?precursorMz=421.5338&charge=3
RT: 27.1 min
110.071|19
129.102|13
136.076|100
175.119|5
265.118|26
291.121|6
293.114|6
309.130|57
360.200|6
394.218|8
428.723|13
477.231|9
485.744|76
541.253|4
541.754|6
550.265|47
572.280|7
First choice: YENGARPDNAR (95%)
PTMs: none; Elemental formula: C51H79N19O19; Theoretical neutral mass: 1261.5800 Da; Matched intensity: 74%; Protein match: Protein tas (tas, Q88N98); Organism: Pseudomonas putida; Measured neutral mass: 1261.580 Da
Matched peaks:
136.076 → imm Y
485.744 → y9²⁺
550.265 → y10²⁺
265.118 → a2
428.723 → y8²⁺
477.231 → y9-NH3²⁺
572.280 → y5
293.114 → b2
541.754 → y10-NH3²⁺
360.200 → y3
175.119 → y1

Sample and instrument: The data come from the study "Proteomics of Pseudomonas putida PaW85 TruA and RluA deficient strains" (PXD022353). The sample was obtained from Pseudomonas putida KT2440. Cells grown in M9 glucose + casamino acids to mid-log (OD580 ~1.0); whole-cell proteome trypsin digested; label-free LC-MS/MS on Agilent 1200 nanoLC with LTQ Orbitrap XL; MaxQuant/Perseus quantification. Protease: trypsin. Measured on LTQ Orbitrap XL.